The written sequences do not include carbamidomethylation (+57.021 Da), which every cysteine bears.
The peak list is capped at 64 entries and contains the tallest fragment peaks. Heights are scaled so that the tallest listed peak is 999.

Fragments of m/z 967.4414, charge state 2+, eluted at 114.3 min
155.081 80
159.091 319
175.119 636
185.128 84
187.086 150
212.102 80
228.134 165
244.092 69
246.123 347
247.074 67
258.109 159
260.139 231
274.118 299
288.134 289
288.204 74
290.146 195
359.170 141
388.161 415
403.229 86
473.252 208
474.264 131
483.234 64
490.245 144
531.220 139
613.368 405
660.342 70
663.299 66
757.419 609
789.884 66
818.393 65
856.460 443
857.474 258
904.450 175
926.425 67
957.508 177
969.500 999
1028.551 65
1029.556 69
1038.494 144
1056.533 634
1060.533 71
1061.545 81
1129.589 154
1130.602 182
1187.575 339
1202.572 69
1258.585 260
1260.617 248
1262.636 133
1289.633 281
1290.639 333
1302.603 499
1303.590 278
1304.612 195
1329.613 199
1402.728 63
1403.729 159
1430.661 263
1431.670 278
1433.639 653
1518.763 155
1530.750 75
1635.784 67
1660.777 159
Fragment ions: 159.091 [imm. W]; 175.119 [y1+]; 228.134 [int GGI]; 246.123 [a2+]; 247.074 [int MD]; 274.118 [b2+]; 290.146 [y2+]; 388.161 [b4+]; 403.229 [y3+]; 483.234 [b5-H2O+]; 613.368 [y5+]; 757.419 [y7+]; 969.500 [y9+]; 1056.533 [y10+]; 1187.575 [y11+]; 1302.603 [y12+]; 1433.639 [y13+]; 1660.777 [y16+]
Leading candidate: SWGGIMDMSPDGSPIIDR [0.99]
Mods: none; Chemical formula: C82H128N22O28S2; Monoisotopic mass: 1932.8710 Da; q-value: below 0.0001; Protein: Sarcosine oxidase subunit beta (SPO1744, Q5LSM3); Organism: Ruegeria pomeroyi; Precursor neutral mass: 1932.868 Da; Residues whose order the peaks leave open: S1-W2, P10-D11, G12-S13, P14-I15
Likely co-fragmented peptide: TWQDLCTATPVWGEIR, charge 2, m/z 966.96; its peaks: 288.134 [b2+]; 288.204 [y2+]; 474.264 [y4+]; 531.220 [b4+]; 660.342 [y5+]; 1028.551 [y9+]; 1289.633 [y11+]

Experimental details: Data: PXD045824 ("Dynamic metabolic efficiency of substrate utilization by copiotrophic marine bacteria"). Organisms in this study: Alteromonas macleodii and Ruegeria pomeroyi DSS-3. Recorded for this sample: strain: DSS-3; material: cells; medium: acetate. The digestion used trypsin. Run on Orbitrap Fusion.